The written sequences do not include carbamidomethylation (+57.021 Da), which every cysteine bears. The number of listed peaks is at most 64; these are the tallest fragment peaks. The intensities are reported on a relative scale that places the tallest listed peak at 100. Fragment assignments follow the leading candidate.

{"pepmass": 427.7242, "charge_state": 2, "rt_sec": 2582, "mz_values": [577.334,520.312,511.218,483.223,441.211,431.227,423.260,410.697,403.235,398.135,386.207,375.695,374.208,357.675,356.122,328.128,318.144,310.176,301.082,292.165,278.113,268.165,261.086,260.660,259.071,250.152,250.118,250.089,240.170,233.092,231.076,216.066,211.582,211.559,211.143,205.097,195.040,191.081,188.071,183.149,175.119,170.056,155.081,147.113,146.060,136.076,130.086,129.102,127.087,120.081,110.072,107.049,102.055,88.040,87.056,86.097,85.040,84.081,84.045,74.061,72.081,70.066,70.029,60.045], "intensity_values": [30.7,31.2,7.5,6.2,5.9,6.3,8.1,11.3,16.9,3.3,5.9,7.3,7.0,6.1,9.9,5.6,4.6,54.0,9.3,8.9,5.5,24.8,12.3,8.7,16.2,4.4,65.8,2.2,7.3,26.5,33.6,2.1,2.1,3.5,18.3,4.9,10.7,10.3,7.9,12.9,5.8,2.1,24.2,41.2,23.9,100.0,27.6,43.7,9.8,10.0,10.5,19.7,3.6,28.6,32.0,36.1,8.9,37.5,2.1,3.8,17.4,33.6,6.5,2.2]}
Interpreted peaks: 147.113 is y1 +K | 310.176 is y2 +Y | 423.260 is y3 +I | 520.312 is y4 +P | 260.660 is y4^2 | 577.334 is y5 +G | 278.113 is b2 +NY | 129.102 is y1-H2O | 130.086 is y1-NH3 | 292.165 is y2-H2O | 261.086 is b2-NH3 | 87.056 is a1 | 250.118 is a2 | 127.087 is int(GP-CO) | 155.081 is int(GP) | 183.149 is int(PI-CO) | 211.143 is int(PI) | 268.165 is int(GPI) | 318.144 is int(YGP) | 374.208 is int(PIY) | 431.227 is int(YGPI) | 70.066 is imm P | 84.081 is imm K-NH3 | 86.097 is imm L/I | 136.076 is imm Y
Proposed sequence: NYGPIYK (prob. 50%); or NYGPLYK (prob. 50%)
The sequence fits with Ile and with Leu.
Measured neutral mass: 853.434 Da

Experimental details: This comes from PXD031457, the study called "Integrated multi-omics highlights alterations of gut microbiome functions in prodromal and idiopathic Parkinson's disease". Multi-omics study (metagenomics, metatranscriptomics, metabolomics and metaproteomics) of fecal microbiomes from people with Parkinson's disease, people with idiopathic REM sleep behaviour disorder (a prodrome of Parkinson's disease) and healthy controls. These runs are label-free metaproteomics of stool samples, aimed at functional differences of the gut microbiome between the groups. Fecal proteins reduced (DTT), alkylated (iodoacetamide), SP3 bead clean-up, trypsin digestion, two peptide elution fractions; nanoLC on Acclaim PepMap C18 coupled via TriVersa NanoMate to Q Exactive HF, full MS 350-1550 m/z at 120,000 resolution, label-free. Sample conditions: organism: human gut metagenome; material: feces. Digested with trypsin. Spectra were acquired on Q Exactive HF.